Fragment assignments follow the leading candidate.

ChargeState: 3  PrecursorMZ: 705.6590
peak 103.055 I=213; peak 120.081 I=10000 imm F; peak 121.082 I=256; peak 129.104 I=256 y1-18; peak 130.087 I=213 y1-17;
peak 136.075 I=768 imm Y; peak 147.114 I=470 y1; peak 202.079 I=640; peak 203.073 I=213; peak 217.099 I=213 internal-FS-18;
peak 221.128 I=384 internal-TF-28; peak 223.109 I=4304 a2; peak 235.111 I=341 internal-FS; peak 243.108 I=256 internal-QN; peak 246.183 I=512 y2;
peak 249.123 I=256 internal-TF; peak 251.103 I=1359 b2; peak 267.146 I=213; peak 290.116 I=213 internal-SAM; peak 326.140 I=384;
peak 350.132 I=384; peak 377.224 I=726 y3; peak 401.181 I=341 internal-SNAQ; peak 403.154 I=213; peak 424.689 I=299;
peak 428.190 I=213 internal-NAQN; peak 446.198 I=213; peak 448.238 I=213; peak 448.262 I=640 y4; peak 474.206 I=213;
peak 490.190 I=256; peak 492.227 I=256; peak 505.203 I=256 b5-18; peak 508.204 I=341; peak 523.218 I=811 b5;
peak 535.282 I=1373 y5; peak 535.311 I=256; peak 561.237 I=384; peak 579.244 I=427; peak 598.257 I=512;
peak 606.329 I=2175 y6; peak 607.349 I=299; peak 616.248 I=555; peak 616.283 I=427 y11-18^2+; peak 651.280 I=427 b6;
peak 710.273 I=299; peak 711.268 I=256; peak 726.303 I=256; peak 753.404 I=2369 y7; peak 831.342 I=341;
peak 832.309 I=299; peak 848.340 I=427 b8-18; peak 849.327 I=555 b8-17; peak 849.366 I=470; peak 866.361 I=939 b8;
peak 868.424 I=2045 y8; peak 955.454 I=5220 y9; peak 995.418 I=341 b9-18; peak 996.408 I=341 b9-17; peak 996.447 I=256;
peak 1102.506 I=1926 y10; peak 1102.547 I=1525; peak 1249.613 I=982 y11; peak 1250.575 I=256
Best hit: SYSNAQNTFFSDFASAMVK
Reliability: high, 99%
Modified residues: none | Chemical formula: C94H135N23O31S | Monoisotopic mass: 2113.9415 Da | Mass error: +6.5 ppm | Matched intensity: 80% | Bond coverage: 14 of 18 | Source protein: Peroxidase (LOC115702218, A0A803QSK5) | Location: 281-299 | Species: Cannabis sativa | Neutral mass: 2113.955 Da

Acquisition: Organism(s): Cannabis sativa. Sample conditions: material: hypocotyl; treatment: cadmium + silicon. The peptides come from proteins digested with trypsin. Precursors were fragmented using CID; instrument: TripleTOF 6600.